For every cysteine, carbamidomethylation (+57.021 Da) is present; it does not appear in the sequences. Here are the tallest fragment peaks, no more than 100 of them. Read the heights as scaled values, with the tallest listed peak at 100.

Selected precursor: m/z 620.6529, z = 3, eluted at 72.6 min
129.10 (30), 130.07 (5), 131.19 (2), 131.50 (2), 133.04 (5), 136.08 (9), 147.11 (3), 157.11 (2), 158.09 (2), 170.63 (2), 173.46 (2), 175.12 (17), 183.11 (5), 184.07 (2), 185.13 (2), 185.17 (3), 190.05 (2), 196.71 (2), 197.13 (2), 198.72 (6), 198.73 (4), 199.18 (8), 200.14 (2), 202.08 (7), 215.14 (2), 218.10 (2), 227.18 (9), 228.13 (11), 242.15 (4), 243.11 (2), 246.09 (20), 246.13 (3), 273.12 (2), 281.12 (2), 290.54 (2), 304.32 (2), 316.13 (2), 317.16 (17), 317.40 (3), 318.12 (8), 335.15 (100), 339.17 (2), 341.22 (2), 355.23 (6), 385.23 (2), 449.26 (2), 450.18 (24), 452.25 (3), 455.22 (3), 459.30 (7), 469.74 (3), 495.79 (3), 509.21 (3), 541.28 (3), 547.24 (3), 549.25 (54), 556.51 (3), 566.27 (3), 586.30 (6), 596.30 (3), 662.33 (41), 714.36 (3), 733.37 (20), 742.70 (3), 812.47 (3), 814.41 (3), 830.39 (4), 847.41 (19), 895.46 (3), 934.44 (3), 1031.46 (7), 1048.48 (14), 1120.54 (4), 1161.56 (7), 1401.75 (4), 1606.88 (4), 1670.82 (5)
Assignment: GGMVQLLLNSNALVDCR
Conf.: very high
PTMs: only the fixed ones; Theoretical neutral mass: 1858.9393 Da; Intensity explained: 70%; Bond coverage: 12 of 16; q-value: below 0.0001; Neutral mass: 1858.937 Da
Annotated peaks: Imm-C(cam) (133.04), y1-H2O (157.11), y1-NH3 (158.09), y1 (175.12), internal NS-H2O (184.07), internal AL (185.13), internal LL-CO (199.18), internal VQ-CO (200.14), internal NS (202.08), a3 (218.10), internal LL (227.18), internal VQ (228.13), internal QL (242.15), b3 (246.09), internal SNA (273.12), internal NSN (316.13), y2-NH3 (318.12), y2 (335.15), internal VQL (341.22), internal QLL (355.23), y3 (450.18), y4 (549.25), b6 (586.30), y5 (662.33), y6 (733.37), b8 (812.47), y7-NH3 (830.39), y7 (847.41), y8 (934.44), y9-NH3 (1031.46), y9 (1048.48), y10 (1161.56)

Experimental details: Species of origin: Schistosoma mansoni. Recorded for this sample: material: esophageal fragment; time: adult, 45 days after mouse infection. Digestion of the proteins employed trypsin.